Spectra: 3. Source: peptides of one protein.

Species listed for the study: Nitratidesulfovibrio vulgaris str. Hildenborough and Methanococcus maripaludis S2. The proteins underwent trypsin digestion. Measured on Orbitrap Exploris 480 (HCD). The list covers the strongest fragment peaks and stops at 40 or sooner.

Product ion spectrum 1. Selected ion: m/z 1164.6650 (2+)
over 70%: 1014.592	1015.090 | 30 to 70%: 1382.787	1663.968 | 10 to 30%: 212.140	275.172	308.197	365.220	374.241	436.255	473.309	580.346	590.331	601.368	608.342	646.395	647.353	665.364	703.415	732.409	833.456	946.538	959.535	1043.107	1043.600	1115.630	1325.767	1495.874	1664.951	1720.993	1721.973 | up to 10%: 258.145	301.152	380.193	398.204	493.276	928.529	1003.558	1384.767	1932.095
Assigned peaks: 275.172 is y2 +QK, 374.241 is y3 +V, 473.309 is y4 +V, 601.368 is y5 +Q, 732.409 is y6 +M, 959.535 is y8 +NI, 1115.630 is y10 +GV, 1325.767 is y12 +PL, 1382.787 is y13 +G, 1495.874 is y14 +I, 1663.968 is y16 +PA, 1720.993 is y17 +G, 1014.592 is y20++ +PPL, 1043.107 is y21++ +G, 301.152 is b4, 398.204 is b5 +P, 608.342 is b7 +PL, 665.364 is b8 +G, 833.456 is b10 +PA, 946.538 is b11 +I, 1003.558 is b12 +G, 258.145 is y2-NH3, 380.193 is b5-H2O, 590.331 is b7-H2O, 647.353 is b8-H2O, 928.529 is b11-H2O, 580.346 is a7, 308.197 is int(PPL), 365.220 is int(GPPL), 436.255 is int(PLGPA), 1015.090 is y20++ isotope, 1043.600 is y21++ isotope
Best hit: ATAGPPLGPAIGPLGVNIMQVVQK
Probability correct: 99%

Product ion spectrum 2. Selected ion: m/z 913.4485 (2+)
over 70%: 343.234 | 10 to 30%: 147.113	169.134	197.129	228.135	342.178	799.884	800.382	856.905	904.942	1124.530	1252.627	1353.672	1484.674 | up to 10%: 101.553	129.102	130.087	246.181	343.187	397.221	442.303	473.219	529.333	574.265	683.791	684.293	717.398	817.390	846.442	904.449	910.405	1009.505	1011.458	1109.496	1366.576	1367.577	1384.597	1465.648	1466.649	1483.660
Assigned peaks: 147.113 is y1 +K, 246.181 is y2 +V, 343.234 is y3 +P, 442.303 is y4 +V, 529.333 is y5 +S, 717.398 is y7 +GM, 846.442 is y8 +E, 1009.505 is y9 +Y, 1124.530 is y10 +D, 1252.627 is y11 +K, 1353.672 is y12 +T, 799.884 is y14++ +NM, 856.905 is y15++ +N, 228.135 is b2 +IN, 342.178 is b3 +N, 473.219 is b4 +M, 574.265 is b5 +T, 817.390 is b7 +KD, 1109.496 is b9 +YE, 1384.597 is b12 +GMS, 1483.660 is b13 +V, 129.102 is y1-H2O, 130.087 is y1-NH3, 1366.576 is b12-H2O, 683.791 is b12-H2O++, 1465.648 is b13-H2O, 904.449 is parent-H2O++, 904.942 is parent-NH3++, 169.134 is int(VP-CO), 197.129 is int(VP), 684.293 is b12-H2O++ isotope, 800.382 is y14++ isotope, 1367.577 is b12-H2O isotope, 1466.649 is b13-H2O isotope, 1484.674 is b13 isotope
Best hit: INNMTKDYEGMSVPVK
Probability correct: 99%

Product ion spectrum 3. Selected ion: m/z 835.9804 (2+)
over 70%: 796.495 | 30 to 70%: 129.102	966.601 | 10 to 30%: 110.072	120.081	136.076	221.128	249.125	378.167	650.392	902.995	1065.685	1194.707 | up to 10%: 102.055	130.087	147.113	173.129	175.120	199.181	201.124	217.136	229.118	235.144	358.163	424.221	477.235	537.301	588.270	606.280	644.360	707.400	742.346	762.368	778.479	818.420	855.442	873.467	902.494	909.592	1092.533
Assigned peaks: 147.113 is y1 +K, 796.495 is y8, 966.601 is y10 +GI, 1194.707 is y12 +EV, 249.125 is b2 +TF, 378.167 is b3 +E, 477.235 is b4 +V, 606.280 is b5 +E, 762.368 is b7 +VG, 129.102 is y1-H2O, 130.087 is y1-NH3, 778.479 is y8-H2O, 588.270 is b5-H2O, 221.128 is a2, 201.124 is int(EV-CO), 229.118 is int(EV), 358.163 is int(EVE), 424.221 is int(PPASA), 537.301 is int(PPASAL), 102.055 is immonium E, 120.081 is immonium F
Best hit: TFEVEVGIPPASALIK
Probability correct: 90%

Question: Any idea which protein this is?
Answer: Large ribosomal subunit protein uL11 (rpl11, P62445, Methanococcus maripaludis).

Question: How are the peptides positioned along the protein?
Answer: ATAGPPLGPAIGPLGVNIMQVVQK (15-38), INNMTKDYEGMSVPVK (39-54), TFEVEVGIPPASALIK (63-78).

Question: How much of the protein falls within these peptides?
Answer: 56 of 159 residues (35%).